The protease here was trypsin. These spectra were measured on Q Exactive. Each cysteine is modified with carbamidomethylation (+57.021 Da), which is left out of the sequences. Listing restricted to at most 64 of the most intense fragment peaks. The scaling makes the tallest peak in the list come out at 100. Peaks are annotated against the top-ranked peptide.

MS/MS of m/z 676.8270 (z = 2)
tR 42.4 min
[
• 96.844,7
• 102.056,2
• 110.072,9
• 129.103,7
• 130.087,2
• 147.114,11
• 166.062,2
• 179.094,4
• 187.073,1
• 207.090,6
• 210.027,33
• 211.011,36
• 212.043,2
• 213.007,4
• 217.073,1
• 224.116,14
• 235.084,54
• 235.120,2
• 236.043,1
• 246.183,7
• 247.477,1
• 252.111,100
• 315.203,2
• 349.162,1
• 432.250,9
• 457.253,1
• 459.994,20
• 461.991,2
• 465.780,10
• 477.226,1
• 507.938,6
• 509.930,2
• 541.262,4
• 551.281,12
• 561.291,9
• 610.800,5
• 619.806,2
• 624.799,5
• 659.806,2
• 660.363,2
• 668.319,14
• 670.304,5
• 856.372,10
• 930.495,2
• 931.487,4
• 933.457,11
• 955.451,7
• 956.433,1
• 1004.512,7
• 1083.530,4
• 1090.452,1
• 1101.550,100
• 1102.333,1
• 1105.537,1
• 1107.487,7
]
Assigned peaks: 102.056 is immonium E; 110.072 is immonium H; 129.103 is y1-H2O; 130.087 is y1-NH3; 147.114 is y1; 187.073 is internal EG; 224.116 is a2; 235.084 is b2-NH3; 235.120 is internal HP; 246.183 is y2; 252.111 is b2; 349.162 is b3; 432.250 is y4; 477.226 is b5; 541.262 is internal PAGSEV; 551.281 is y11²⁺; 561.291 is y5; 610.800 is y12-H2O²⁺; 619.806 is y12²⁺; 660.363 is y6; 668.319 is parent-NH3²⁺; 933.457 is y9; 1004.512 is y10; 1083.530 is y11-H2O; 1090.452 is b11-NH3; 1101.550 is y11; 1107.487 is b11
Call: NHPAGSEVEGEVK
Certainty: 0.99
Runners-up: none
Modified residues: none
Elemental formula: C56H89N17O22
Precursor error: +1.9 ppm
Matched intensity: 69%
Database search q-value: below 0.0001
Precursor neutral mass: 1351.639 Da
Stretches of unproven order: S6-E7, G10-E11